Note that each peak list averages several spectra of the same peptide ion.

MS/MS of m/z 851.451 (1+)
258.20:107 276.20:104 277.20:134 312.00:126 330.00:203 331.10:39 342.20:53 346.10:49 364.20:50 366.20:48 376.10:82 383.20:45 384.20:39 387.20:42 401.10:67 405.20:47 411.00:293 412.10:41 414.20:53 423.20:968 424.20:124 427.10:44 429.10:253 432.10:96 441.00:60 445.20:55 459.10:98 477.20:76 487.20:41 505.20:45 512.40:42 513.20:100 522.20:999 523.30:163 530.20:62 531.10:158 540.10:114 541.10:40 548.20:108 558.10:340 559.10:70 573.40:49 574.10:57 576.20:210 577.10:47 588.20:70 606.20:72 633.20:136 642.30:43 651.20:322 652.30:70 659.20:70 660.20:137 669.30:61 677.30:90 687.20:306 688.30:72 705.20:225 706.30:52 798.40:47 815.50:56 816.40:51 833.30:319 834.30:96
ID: SLEVFEK
ID confidence: almost certain
Alternative assignments: none
PTMs: none
Chemical formula: C39H62N8O13
Share of listed intensity explained: 61%
Bonds covered: 5 of 6
Protein: Cell division protein ZapB (zapB, P0AF36)
Position in protein: 4-10
Order taken from the database: S1-L2
Assignments:
b3 330.00
y3 423.20
y3 13C 424.20
b4 429.10
y4 522.20
y4 13C 523.30
a5 548.20
b5-H2O 558.10
b5-H2O 13C 559.10
b5 576.20
b5 13C 577.10
y5-H2O 633.20
y5 651.20
y5 13C 652.30
a6 677.30
b6-H2O 687.20
b6-H2O 13C 688.30
b6 705.20
b6 13C 706.30
parent-H2O 833.30

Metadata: Organism of origin: Escherichia coli. Fragmentation method: CID. MS2 resolution: low (0.5 m/z tolerance).